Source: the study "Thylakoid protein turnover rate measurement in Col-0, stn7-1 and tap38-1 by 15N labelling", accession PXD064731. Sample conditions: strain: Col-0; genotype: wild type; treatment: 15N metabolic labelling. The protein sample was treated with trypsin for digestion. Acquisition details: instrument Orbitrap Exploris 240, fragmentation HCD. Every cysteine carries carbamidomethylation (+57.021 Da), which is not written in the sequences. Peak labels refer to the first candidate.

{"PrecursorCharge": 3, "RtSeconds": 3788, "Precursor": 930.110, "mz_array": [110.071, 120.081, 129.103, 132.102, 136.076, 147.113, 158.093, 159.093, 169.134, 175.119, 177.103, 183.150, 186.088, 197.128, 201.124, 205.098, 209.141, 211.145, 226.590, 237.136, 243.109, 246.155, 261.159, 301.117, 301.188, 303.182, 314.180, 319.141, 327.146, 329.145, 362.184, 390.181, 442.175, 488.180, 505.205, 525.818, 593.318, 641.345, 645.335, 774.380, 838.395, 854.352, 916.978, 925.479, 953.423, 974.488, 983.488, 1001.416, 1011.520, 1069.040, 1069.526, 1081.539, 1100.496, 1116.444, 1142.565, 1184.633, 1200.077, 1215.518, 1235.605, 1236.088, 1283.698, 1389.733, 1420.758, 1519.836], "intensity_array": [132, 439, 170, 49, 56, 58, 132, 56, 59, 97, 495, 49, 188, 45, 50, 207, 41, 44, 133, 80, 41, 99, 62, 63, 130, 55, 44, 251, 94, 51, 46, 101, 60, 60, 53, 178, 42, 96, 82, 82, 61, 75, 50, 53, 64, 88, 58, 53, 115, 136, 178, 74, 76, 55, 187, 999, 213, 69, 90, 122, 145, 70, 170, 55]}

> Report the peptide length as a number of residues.
Number of residues: 26.

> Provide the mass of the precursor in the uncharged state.
The expression (m/z − 1.00728) × 3 evaluates to 2787.308 Da.

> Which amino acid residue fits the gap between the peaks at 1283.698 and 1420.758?
Spacing 137.060 -> histidine (H), residue mass 137.059.

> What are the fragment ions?
110.071 H immonium
120.081 F immonium
158.093 y1-NH3
169.134 internal VP-CO
175.119 y1
177.103 a2
183.150 internal PL-CO
186.088 internal NA
197.128 internal VP
201.124 internal LS
205.098 b2
209.141 internal VH-CO
211.145 internal PL
237.136 internal VH
246.155 y2
301.117 internal NAD
319.141 b3
329.145 internal EAQ
362.184 a4
390.181 b4
488.180 b5-NH3
505.205 b5
645.335 y6
774.380 y7
916.978 y17-NH3++
925.479 y17++
974.488 y9
1011.520 y19++
1069.040 y20++
1142.565 y21++
1184.633 y11
1200.077 y22++
1235.605 y23++
1283.698 y12
1420.758 y13
1519.836 y14

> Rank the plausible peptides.
GFNADFDGDQMAVHVPLSLEAQAEAR (0.99)

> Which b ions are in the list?
b2, b3, b4 and b5.

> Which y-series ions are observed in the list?
y1, y2, y6, y7, y9, y11, y12, y13, y14, y17, y19, y20, y21, y22 and y23.

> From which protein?
DNA-directed RNA polymerase subunit beta' (rpoC1, P56763), residues 485 to 510.

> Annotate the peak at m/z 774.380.
The ion observed at m/z 774.380 is y7. It represents the last 7 residues (EAQAEAR), charge 1+.